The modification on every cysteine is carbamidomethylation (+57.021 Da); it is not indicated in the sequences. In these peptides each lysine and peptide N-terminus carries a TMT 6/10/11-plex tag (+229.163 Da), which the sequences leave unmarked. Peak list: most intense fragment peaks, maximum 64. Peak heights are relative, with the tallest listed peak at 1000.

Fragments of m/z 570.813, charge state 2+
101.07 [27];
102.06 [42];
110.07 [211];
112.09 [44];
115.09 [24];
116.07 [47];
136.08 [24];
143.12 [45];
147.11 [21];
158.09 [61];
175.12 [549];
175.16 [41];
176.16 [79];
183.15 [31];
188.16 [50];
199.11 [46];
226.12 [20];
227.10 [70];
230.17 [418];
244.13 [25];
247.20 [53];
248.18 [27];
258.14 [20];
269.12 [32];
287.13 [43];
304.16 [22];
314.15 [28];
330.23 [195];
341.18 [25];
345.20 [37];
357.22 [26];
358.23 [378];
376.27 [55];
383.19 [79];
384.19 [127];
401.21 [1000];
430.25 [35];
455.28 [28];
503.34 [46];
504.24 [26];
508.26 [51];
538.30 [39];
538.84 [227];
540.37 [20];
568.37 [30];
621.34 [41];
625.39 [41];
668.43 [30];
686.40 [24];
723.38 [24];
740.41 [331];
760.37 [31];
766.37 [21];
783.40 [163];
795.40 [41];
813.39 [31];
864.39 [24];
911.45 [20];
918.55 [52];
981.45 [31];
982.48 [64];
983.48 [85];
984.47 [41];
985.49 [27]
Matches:
  QPLGDPER - 99%
Elemental formula: C46[13C]4H82N13[15N]O16; Calculated monoisotopic mass: 1139.6138 Da; Explained intensity: 67%; Bond coverage: 7 of 7; Protein: Dysbindin domain-containing protein 1 (DBNDD1, Q9H9R9); Species: Homo sapiens; Neutral mass: 1139.611 Da; Residues the ladder does not order: none
Peaks accounted for: 175.12 = y1 | 304.16 = y2 | 401.21 = y3 | 287.13 = y5++ | 783.40 = y7 | 358.23 = b1 | 455.28 = b2 | 568.37 = b3 | 625.39 = b4 | 740.41 = b5 | 158.09 = y1-NH3 | 384.19 = y3-NH3 | 766.37 = y7-NH3 | 723.38 = b5-NH3 | 330.23 = a1 | 540.37 = a3 | 199.11 = PE-CO internal | 227.10 = PE internal | 383.19 = PLGD internal | 101.07 = imm. Q | 102.06 = imm. E | 112.09 = imm. R-NH3 | 230.17 = whole tag

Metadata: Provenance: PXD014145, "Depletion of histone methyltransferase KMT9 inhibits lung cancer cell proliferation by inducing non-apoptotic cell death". Taxonomy: Homo sapiens. Experimental condition: strain: A549; material: cells; time: 3 days after transfection; medium: DMEM with 10% fetal calf serum; mixed conditions: siControl and siKMT9alpha knock-down, 4 replicates each. Enzyme used for proteolysis: trypsin. Precursors were fragmented using HCD; instrument: Q Exactive.